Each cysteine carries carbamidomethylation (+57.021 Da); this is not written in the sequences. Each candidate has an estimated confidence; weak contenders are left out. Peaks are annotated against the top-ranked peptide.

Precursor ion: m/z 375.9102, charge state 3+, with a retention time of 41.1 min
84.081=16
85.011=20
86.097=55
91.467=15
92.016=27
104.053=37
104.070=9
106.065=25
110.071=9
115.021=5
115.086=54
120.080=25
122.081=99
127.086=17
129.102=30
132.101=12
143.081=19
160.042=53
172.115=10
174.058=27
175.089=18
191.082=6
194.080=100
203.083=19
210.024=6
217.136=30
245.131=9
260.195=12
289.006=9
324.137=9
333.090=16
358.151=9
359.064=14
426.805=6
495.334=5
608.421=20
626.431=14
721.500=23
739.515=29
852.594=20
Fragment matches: y1 at 132.101, y2 at 260.195, y5 at 626.431, y6 at 739.515, y7 at 852.594, y7^2 at 426.805, b2 at 143.081, a2 at 115.086, internal-RPLK at 495.334, Imm-K-NH3 at 84.081, Imm-L/I at 86.097, Imm-M at 104.053
Possible peptides:
- AAMLIRPLKL (confidence 99%)
Mods: none
Elemental formula: C52H96N14O11S
Calculated mass: 1124.7104 Da
Share of listed intensity explained: 30%
Bonds covered: 6 of 9
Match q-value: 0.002
From protein: Angiopoietin-related protein 6 (ANGPTL6, Q8NI99)
Protein positions: 461-470
Order taken from the database: R6-L8

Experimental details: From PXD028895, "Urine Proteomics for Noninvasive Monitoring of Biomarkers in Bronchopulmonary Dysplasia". Organism(s): Homo sapiens. Proteolysis was carried out with trypsin. Acquisition: HCD on Q Exactive.